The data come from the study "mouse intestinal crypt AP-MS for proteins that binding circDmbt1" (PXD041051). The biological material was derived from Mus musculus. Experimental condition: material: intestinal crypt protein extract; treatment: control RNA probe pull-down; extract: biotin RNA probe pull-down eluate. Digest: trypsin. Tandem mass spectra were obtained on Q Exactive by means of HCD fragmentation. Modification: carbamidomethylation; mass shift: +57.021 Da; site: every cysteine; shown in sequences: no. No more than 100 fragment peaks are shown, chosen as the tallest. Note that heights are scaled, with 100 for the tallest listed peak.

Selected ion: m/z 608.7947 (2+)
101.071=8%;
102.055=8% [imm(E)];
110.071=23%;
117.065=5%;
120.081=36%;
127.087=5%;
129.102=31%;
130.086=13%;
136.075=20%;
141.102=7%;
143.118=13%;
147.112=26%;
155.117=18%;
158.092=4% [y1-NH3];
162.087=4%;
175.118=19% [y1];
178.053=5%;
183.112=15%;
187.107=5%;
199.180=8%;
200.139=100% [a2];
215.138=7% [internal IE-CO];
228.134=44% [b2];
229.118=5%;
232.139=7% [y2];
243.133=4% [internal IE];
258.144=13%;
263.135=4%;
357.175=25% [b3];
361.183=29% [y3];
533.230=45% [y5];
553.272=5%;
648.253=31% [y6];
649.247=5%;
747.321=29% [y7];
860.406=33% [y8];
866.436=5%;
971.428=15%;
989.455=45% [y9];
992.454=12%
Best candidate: NIELVDGDEGR [confident, 99%]
Modifications: none | Chemical formula: C49H81N15O21 | Cleavages seen: 8 of 10 | Source protein: Hexokinase HKDC1 (Hkdc1, Q91W97) | Position in protein: 689-699 | Species: Mus musculus | Neutral mass: 1215.575 Da | Order not shown by the fragments: N1-I2, G7-D8